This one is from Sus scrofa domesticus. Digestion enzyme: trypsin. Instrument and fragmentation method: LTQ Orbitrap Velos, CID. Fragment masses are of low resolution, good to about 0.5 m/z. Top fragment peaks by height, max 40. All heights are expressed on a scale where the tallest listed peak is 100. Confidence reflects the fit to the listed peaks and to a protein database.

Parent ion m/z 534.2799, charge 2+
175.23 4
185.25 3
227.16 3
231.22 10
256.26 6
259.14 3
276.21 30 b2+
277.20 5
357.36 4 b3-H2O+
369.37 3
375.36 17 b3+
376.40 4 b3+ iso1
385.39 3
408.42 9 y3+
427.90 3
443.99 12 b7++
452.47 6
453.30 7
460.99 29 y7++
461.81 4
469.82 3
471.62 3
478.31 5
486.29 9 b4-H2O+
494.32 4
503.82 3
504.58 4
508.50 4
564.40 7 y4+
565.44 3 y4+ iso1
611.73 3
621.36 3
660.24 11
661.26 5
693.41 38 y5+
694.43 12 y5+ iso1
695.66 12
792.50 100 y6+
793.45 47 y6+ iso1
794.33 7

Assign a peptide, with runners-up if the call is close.
FKVERPEY
How sure: 99%